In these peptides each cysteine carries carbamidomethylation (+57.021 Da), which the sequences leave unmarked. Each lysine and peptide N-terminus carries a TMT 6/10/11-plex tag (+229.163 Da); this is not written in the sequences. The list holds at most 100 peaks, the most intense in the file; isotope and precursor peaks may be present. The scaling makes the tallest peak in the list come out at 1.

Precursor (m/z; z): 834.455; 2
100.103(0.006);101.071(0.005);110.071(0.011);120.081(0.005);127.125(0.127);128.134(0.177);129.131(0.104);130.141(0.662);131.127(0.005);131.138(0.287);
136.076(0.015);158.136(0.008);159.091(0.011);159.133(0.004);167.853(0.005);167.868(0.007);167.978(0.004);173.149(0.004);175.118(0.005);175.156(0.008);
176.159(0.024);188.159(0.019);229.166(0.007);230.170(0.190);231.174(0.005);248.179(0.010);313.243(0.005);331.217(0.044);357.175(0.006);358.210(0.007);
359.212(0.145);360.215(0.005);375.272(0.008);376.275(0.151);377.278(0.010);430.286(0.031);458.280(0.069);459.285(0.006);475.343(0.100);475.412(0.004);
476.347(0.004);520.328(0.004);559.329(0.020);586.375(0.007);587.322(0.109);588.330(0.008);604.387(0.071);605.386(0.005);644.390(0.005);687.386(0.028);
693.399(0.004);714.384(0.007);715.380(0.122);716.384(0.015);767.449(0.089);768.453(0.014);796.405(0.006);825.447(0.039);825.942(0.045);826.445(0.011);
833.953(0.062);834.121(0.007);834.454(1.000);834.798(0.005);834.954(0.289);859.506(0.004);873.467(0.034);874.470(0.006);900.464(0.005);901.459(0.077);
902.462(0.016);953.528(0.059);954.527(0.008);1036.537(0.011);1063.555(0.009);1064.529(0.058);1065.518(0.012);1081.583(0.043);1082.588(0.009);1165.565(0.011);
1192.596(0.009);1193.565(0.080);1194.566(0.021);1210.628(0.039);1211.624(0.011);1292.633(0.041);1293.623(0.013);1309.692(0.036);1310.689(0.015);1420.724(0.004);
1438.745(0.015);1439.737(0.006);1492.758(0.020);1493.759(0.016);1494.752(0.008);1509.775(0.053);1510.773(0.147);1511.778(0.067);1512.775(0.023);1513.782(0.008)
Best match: EVEQWYEVK
Confidence: 0.99
Theoretical neutral mass: 1666.8972 Da | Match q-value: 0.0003 | From protein: IF rod domain-containing protein (LOC100857659, A0A8V0ZSK6) | Position in protein: 283-291
Ions assigned:
immonium Q	101.07
tag reporter	127.13
tag reporter	128.13
tag reporter	129.13
tag reporter	130.14
tag reporter	131.14
immonium Y	136.08
immonium W	159.09
whole tag	230.17
whole tag isotope	231.17
a_1	331.22
int(VEQ)	357.18
b_1	359.21
b_1 isotope	360.22
y_1	376.28
y_1 isotope	377.28
a_2	430.29
b_2	458.28
b_2 isotope	459.29
y_2	475.34
y_2 isotope	476.35
a_3	559.33
y_3-H2O	586.38
b_3	587.32
b_3 isotope	588.33
y_3	604.39
y_3 isotope	605.39
a_4	687.39
b_4	715.38
b_4 isotope	716.38
y_4	767.45
y_4 isotope	768.45
precursor-H2O++	825.45
precursor-NH3++	825.94
precursor-NH3++ isotope	826.45
precursor++	834.45
precursor++ isotope	834.95
a_5	873.47
a_5 isotope	874.47
b_5	901.46
b_5 isotope	902.46
y_5	953.53
y_5 isotope	954.53
b_6	1064.53
y_6	1081.58
y_6 isotope	1082.59
a_7	1165.57
b_7	1193.57
b_7 isotope	1194.57
y_7	1210.63
y_7 isotope	1211.62
b_8	1292.63
y_8	1309.69
y_8 isotope	1310.69

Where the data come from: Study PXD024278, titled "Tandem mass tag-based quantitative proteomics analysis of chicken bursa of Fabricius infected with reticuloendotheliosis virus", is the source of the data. organism=Gallus gallus. Sample details: strain: specific-pathogen-free chicken; material: bursa of Fabricius; fraction: 5. The protein sample was treated with trypsin for digestion. Which instrument and fragmentation? Q Exactive Plus and HCD.